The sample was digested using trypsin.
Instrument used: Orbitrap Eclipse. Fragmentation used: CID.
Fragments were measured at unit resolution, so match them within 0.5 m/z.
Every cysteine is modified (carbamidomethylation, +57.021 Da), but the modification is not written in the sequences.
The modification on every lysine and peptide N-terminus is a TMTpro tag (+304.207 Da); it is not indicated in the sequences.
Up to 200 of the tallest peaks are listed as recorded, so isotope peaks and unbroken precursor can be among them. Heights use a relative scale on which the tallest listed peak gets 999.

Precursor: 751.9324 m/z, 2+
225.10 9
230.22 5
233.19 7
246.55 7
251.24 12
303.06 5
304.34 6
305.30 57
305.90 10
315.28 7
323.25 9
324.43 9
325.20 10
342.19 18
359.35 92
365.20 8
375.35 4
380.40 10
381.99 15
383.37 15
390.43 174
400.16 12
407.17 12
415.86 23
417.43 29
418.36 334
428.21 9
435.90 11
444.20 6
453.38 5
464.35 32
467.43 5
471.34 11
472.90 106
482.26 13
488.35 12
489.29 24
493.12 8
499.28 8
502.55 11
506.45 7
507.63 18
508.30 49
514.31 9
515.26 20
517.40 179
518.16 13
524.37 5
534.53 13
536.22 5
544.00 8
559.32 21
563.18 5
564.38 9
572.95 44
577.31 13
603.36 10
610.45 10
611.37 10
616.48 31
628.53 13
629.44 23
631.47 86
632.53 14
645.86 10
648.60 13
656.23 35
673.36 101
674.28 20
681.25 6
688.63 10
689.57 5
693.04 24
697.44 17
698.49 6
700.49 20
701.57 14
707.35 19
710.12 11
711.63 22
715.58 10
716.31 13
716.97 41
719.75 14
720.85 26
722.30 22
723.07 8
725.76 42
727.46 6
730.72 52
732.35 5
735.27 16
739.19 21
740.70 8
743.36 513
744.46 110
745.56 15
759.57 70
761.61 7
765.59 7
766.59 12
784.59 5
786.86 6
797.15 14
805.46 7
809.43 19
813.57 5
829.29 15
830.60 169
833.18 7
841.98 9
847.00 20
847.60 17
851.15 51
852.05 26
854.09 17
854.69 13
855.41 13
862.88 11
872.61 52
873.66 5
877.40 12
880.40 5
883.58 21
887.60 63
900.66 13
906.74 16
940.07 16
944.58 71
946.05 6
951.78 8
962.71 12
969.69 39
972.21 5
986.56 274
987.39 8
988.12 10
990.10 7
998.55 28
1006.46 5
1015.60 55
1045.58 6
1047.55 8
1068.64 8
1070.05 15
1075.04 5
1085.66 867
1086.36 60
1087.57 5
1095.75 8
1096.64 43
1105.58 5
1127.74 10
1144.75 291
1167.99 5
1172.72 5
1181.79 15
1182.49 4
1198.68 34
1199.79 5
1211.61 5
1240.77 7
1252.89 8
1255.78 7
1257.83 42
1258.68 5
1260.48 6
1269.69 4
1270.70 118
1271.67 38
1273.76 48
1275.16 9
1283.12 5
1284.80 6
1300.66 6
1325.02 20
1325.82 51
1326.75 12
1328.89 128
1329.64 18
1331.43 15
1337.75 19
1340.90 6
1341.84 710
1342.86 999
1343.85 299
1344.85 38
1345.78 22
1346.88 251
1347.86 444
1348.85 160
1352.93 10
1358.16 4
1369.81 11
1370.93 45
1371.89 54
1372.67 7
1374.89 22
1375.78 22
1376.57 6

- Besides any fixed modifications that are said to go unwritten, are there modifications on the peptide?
  Negative.

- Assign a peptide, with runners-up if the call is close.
  IVNQAGGAELAR - 0.99

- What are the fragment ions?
  359.35 y3 +LAR
559.32 y5 +AE
616.48 y6 +G
673.36 y7 +G
744.46 y8 +A
872.61 y9 +Q
986.56 y10 +N
1085.66 y11 +V
418.36 b1 +I
517.40 b2 +V
631.47 b3 +N
759.57 b4 +Q
830.60 b5 +A
887.60 b6 +G
944.58 b7 +G
1015.60 b8 +A
1144.75 b9 +E
1257.83 b10 +L
1328.89 b11 +A
998.55 b8-NH3
390.43 a1
743.36 p-H2O²⁺
632.53 b3+i
674.28 y7+i
745.56 y8+i
873.66 y9+i
987.39 y10+i
1258.68 b10+i

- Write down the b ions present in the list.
  b1, b2, b3, b4, b5, b6, b7, b8, b9, b10 and b11.

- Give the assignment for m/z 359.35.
  At m/z 359.35 the ion is y3, which denotes the last 3 residues (LAR), charge 1+.